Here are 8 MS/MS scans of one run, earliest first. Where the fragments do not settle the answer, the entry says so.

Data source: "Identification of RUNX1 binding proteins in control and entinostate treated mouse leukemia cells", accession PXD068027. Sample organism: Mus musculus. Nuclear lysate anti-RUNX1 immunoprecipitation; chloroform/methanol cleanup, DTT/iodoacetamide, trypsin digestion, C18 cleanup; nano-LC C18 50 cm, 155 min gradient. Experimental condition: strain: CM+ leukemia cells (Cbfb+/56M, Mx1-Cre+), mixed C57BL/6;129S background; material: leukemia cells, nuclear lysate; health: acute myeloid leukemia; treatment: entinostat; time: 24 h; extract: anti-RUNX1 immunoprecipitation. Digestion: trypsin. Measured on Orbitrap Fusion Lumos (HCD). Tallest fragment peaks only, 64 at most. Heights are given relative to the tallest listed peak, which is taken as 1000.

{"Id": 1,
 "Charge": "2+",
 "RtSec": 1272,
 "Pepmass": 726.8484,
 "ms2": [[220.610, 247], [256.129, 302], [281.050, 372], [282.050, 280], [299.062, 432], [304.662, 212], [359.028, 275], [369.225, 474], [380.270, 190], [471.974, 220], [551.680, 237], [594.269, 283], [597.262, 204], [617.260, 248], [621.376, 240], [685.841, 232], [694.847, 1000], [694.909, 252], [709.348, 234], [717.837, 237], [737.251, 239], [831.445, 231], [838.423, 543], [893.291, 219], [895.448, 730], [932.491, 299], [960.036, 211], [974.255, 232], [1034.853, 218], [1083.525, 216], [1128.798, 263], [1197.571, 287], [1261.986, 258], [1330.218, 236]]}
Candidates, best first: {"PGTNSTGPGPM[Oxidation]APPR": "85%", "anything else": "15%"}
Cleavages seen: 5 of 14
Organism: Mus musculus
Neutral mass: 1451.682 Da
Peaks accounted for: precursor-CH4SO++ (694.85); y9 (895.45); y8 (838.42); y3 (369.23); b3 (256.13); y10-CH4SO (932.49); y12 (1197.57); precursor-H2O++ (717.84); y9-CH4SO (831.45); y11 (1083.53); b7-H2O (597.26)

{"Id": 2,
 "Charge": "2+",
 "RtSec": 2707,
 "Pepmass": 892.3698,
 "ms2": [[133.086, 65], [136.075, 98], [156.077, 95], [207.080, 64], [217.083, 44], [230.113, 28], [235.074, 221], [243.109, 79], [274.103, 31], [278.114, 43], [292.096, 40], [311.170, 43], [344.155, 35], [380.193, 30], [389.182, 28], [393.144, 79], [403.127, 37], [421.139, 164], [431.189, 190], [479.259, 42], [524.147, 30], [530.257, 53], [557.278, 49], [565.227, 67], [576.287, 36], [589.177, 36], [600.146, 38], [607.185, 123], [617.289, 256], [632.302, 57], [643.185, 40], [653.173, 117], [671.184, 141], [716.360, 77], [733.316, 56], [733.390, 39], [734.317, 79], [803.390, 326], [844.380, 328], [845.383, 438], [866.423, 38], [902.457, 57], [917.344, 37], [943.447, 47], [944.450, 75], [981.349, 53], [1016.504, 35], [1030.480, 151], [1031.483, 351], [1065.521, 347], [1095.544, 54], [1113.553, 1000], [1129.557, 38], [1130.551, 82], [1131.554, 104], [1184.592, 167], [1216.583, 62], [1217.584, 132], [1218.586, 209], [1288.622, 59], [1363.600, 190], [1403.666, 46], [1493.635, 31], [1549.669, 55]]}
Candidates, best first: {"M[+15.9949]SGEC[+45.9877]TPNVSVSVSTSH": "90%"}
Organism: Mus musculus
Neutral mass: 1782.725 Da
Peaks accounted for: y11 (1113.55); y8 (803.39); y6 (617.29); b2 (235.07); y4 (431.19); y13 (1363.60); b4 (421.14); b6 (671.18); b6-CH4SO (607.19); b6-H2O (653.17); y1 (156.08); y2 (243.11); a4 (393.14); y7 (716.36); a2 (207.08); y9 (902.46); y15 (1549.67); y11-H2O (1095.54); b9 (981.35); y5 (530.26); y11++ (557.28); int(PNV) (311.17); b3 (292.10); a6 (643.19); b9-CH4SO (917.34); b4-H2O (403.13); y3 (344.16); y10 (1016.50); int(SGE) (274.10)

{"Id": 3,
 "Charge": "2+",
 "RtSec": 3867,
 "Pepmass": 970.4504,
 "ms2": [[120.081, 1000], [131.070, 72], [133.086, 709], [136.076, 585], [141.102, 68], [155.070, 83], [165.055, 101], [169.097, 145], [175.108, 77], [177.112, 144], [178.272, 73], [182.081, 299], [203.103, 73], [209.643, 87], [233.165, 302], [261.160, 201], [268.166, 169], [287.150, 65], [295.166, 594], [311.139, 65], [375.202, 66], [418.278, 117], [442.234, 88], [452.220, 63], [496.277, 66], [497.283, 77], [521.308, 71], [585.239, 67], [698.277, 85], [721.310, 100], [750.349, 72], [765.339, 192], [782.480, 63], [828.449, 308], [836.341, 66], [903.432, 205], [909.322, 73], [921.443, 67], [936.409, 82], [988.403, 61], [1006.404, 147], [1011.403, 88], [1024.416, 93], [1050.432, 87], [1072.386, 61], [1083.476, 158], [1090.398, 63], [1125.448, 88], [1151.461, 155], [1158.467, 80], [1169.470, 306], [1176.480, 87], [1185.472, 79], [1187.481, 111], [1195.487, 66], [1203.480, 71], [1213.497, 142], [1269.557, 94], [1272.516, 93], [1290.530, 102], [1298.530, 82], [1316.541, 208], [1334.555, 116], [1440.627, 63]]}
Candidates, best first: no confident match
Neutral mass: 1938.886 Da

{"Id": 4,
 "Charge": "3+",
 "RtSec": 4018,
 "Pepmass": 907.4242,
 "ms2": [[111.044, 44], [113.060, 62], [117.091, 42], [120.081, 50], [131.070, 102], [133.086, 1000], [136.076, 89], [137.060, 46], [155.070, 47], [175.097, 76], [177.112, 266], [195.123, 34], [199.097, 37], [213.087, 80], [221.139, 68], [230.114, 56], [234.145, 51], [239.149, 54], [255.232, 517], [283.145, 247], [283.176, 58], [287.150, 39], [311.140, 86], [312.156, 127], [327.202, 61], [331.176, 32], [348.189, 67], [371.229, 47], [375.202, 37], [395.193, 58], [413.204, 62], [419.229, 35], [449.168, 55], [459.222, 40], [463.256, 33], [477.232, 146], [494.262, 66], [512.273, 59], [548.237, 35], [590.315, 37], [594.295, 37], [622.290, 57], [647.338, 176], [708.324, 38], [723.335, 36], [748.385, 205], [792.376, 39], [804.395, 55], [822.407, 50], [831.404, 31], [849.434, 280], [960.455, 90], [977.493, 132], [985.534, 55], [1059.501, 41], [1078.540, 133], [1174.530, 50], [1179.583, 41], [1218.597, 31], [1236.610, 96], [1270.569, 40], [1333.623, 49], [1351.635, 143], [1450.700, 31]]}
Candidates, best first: {"YFPDVTVTW[Dioxidation]EVDGTTQTTGIENSK": "85%", "anything else": "15%"}
Cleavages seen: 17 of 23
Neutral mass: 2719.251 Da
Peaks accounted for: y8 (849.43); a2 (283.15); y7 (748.39); y6 (647.34); y4 (477.23); y13 (1351.64); y10 (1078.54); y9 (977.49); int(PDV) (312.16); y12 (1236.61); imm. Y (136.08); b2 (311.14); int(PD) (213.09); y3 (348.19); int(PDVT) (413.20); int(PDVTV) (512.27); b5 (622.29); y4-H2O++ (230.11); b7-H2O (804.40); int(TW[Dioxidation]E) (449.17); y2 (234.15); b7 (822.41); imm. F (120.08); y13-H2O (1333.62); y11 (1179.58); b10 (1270.57); y4-H2O (459.22); y5-NH3++ (287.15); a5 (594.30); y5 (590.32); b6 (723.34); int(VTW[Dioxidation]E) (548.24); y14 (1450.70); y12-H2O (1218.60)

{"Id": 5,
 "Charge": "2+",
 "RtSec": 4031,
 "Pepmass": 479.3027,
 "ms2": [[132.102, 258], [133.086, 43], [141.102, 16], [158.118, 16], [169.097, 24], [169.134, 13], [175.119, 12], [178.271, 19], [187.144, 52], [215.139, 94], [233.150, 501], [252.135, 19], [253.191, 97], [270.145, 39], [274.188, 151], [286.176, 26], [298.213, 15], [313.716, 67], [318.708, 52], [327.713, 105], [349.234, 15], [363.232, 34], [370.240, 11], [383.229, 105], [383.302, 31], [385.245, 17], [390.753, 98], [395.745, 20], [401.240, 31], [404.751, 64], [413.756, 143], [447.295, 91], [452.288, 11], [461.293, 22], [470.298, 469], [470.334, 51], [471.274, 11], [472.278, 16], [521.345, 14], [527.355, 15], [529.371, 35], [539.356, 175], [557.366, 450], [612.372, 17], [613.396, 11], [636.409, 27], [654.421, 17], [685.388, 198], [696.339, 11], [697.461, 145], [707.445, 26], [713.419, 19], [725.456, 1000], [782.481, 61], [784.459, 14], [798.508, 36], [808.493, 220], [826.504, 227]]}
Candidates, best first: not identified
Neutral mass: 956.591 Da

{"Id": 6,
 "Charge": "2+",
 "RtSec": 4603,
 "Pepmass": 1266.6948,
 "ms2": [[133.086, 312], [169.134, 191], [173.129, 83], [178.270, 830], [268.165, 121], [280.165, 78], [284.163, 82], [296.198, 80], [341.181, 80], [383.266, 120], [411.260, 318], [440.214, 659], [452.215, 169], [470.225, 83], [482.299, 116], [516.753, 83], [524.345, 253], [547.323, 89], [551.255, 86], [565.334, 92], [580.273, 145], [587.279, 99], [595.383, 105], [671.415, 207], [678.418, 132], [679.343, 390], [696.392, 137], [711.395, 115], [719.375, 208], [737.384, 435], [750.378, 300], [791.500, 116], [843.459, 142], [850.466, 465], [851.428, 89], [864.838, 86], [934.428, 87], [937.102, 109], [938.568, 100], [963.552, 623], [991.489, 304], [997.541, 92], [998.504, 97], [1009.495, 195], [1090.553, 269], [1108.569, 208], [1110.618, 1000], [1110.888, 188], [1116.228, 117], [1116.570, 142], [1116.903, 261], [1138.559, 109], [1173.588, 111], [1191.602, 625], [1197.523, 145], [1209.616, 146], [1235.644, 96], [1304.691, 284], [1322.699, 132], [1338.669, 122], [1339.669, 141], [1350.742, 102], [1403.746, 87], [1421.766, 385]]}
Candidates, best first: {"VPFLVAETPRARHTLDELNPQK as its M+1 isotope": "45%", "ITLIDIELIAAMGPPGGGRNAVTPR": "10%", "anything else": "45%"}
Another sequence also explains some of the peaks.
Neutral mass: 2531.375 Da (M+1 peak)
Peaks accounted for under the best match: b10 (1110.62); y12 (1421.77); a2 (169.13); y12-H2O (1403.75)

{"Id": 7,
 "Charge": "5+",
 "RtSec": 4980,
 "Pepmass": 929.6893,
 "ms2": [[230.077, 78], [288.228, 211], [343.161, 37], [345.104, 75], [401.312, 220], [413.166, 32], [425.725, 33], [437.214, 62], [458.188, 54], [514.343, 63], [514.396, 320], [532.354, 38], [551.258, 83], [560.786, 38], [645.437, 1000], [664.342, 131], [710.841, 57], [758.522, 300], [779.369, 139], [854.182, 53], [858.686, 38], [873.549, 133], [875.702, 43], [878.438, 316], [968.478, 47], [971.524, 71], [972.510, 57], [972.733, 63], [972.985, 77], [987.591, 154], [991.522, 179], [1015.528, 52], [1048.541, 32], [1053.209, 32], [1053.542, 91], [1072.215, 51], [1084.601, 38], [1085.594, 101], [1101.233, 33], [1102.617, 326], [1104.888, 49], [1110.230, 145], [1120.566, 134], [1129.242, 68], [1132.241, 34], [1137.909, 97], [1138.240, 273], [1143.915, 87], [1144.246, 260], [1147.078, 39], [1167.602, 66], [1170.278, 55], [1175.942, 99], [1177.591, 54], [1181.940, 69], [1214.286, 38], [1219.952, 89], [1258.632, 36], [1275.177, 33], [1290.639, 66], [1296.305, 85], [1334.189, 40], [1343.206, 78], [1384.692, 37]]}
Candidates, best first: {"FPEHELIVDPQRQTVRFQISPQLQFSPEEVLGM[Oxidation]VLNYSR as its M+1 isotope": "45%", "anything else": "55%"}
Neutral mass: 4643.410 Da (M+1 peak)
Peaks accounted for: y10 (1167.60); b10 (1177.59); y20-NH3++ (1147.08)

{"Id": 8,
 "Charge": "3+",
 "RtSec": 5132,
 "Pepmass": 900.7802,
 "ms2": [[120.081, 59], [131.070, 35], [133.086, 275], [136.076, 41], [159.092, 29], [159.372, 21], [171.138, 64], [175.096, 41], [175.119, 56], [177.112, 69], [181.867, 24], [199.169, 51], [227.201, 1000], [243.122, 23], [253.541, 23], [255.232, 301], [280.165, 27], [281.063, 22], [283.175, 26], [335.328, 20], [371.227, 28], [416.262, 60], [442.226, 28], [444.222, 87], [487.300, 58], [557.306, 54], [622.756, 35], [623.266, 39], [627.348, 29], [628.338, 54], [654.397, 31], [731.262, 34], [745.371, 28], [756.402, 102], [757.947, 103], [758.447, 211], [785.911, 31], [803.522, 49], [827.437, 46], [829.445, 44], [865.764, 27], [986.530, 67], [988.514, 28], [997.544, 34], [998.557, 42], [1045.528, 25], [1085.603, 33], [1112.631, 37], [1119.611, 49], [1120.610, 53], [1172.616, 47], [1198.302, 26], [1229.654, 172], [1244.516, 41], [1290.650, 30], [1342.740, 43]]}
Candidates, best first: {"YC[+45.9877]M[+15.9949]QLSQIQGLISSVEEQLAQLR as its M+1 isotope": "75%", "anything else": "25%"}
Neutral mass: 2699.319 Da (M+1 peak)
Peaks accounted for: y8 (986.53); y3 (416.26); y4 (487.30); y1 (175.12); y20++ (1120.61); y10 (1172.62); y15-NH3++ (827.44); imm. Y (136.08); y9 (1085.60)